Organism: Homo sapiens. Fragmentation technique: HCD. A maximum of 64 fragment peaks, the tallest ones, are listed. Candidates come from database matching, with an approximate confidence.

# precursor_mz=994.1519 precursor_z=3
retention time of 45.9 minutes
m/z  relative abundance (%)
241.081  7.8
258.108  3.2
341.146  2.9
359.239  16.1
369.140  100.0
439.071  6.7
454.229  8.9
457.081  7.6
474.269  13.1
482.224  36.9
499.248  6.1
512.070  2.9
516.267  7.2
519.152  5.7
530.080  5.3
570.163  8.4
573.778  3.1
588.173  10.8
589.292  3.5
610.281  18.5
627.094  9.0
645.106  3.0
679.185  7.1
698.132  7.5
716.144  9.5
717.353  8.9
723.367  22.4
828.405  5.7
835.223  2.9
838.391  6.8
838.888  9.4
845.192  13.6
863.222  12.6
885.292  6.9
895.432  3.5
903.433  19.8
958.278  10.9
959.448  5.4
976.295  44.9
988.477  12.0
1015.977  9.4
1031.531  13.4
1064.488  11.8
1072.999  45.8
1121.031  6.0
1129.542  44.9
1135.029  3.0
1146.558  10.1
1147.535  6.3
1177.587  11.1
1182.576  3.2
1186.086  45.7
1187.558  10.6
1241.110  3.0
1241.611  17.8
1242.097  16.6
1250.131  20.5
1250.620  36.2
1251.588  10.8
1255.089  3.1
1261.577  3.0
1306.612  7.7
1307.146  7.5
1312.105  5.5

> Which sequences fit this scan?
#1 (-17.03)-QEQLQLINNQLREEDDKWQDDLAR, 0.99

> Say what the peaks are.
359.24  y(3)
474.27  y(4)
589.29  y(5)
717.35  y(6)
903.43  y(7)
1031.53  y(8)
516.27  y(8)++
1146.56  y(9)
573.78  y(9)++
1261.58  y(10)
838.39  y(13)++
1015.98  y(16)++
1073.00  y(17)++
1129.54  y(18)++
1186.09  y(19)++
1250.13  y(20)++
241.08  b(2)
369.14  b(3)
482.22  b(4)
610.28  b(5)
723.37  b(6)
1064.49  y(17)-NH3++
1121.03  y(18)-NH3++
1177.59  y(19)-NH3++
1241.11  y(20)-H2O++
1241.61  y(20)-NH3++
1187.56  b(19)-H2O++
341.15  a(3)
454.23  a(4)
988.48  precursor-NH3+++
258.11  internal-EQ
499.25  internal-EQLQ
838.89  y(13)++ isotope

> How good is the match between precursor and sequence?
That is an error of +0.5 ppm, since the calculated m/z is 994.1514.

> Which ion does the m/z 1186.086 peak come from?
What appears at m/z 1186.086 is y(19)++, namely the last 19 residues (LINNQLREEDDKWQDDLAR), charge 2+.

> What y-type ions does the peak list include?
y3, y4, y5, y6, y7, y8, y9, y10, y13, y16, y17, y18, y19 and y20.